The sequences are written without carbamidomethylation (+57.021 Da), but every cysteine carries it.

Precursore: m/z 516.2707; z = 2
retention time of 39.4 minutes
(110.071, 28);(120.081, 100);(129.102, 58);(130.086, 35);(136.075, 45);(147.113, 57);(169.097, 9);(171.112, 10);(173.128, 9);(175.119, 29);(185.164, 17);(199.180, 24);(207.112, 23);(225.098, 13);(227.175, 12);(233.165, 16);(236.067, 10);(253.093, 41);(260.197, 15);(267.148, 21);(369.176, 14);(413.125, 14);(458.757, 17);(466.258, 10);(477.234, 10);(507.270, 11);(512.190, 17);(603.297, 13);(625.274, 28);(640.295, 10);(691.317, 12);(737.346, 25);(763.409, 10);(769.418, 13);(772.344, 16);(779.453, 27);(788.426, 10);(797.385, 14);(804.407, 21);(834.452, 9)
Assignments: 110.071 -> immonium H | 120.081 -> immonium F | 129.102 -> y1-H2O | 130.086 -> y1-NH3 | 147.113 -> y1 | 225.098 -> a2 | 253.093 -> b2 | 260.197 -> y2 | 413.125 -> b3 | 458.757 -> y7++ | 507.270 -> precursor-H2O++ | 512.190 -> b4 | 625.274 -> b5 | 772.344 -> b6 | 779.453 -> y6
Putative IDs:
1. DHCVLFLK 99%
Mods: only the fixed ones
Calculated mass: 1030.5270 Da
Bond coverage: 7 of 7
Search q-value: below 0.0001

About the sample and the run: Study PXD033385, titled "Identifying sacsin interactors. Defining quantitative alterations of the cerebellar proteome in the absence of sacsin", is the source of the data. Species listed for the study: Homo sapiens and Mus musculus. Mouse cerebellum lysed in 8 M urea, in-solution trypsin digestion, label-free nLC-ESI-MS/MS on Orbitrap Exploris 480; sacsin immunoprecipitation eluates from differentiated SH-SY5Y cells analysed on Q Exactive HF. Experimental condition: strain: C57BL/6; material: cerebellum; genotype: Sacs knockout; extract: whole tissue lysate (8 M urea); method: Orbitrap Exploris 480. Proteolysis: trypsin. These are HCD spectra.